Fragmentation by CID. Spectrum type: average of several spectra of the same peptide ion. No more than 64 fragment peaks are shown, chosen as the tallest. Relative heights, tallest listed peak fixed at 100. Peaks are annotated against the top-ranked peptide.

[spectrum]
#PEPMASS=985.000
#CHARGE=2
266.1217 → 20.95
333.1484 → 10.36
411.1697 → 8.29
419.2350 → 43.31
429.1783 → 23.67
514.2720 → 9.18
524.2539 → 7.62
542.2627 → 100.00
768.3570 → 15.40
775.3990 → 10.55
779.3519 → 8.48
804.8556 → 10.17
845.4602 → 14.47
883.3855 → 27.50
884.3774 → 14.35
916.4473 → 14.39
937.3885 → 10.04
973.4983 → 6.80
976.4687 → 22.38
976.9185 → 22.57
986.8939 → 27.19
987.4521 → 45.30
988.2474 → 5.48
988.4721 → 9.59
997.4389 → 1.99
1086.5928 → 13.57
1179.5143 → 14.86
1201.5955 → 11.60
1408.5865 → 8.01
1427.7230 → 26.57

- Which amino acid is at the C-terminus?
  R, arginine.

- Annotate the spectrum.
  419.2350 y3 +PFR | 845.4602 y7 | 973.4983 y8 +Q | 1086.5928 y9 +L | 1201.5955 y10 +D | 1427.7230 y12 +PE | 916.4473 y15^2 +QYL | 266.1217 b2 +HQ | 429.1783 b3 +Y | 542.2627 b4 +L | 768.3570 b6 +PE | 883.3855 b7 +D | 411.1697 b3-18 | 524.2539 b4-18 | 514.2720 a4 | 976.4687 prec-17^2 | 884.3774 b7+i

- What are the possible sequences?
  HQYLPEDLQAQQVPFR
Posterior probability: 99%

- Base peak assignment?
  The ion b4 accounts for m/z 542.2627: the first 4 residues (HQYL), charge 1+.

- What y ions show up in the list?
  y3, y7, y8, y9, y10, y12 and y15.